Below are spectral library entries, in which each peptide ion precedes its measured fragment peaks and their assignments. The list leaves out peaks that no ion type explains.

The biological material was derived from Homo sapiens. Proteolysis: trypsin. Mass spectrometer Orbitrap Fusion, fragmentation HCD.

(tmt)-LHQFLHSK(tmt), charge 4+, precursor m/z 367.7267
(101.071, 60) = imm(Q),
(110.071, 1000) = imm(H),
(120.081, 101) = imm(F),
(225.098, 29) = internal-HS,
(230.170, 425) = intact tag,
(240.660, 51) = b2++,
(248.139, 40) = internal-QF-CO,
(251.150, 31) = internal-LH,
(276.134, 28) = internal-QF,
(291.681, 68) = y3-H2O++,
(300.687, 79) = y3++,
(304.689, 240) = b3++,
(315.259, 177) = a1,
(343.254, 331) = b1,
(369.710, 36) = b4-NH3++,
(376.275, 223) = y1,
(378.224, 65) = b4++,
(445.297, 37) = y2-H2O,
(452.318, 46) = a2,
(463.308, 480) = y2,
(480.313, 229) = b2,
(582.357, 36) = y3-H2O,
(600.367, 85) = y3,
(608.372, 91) = b3,
(755.440, 41) = b4
Assignment confidence: 99%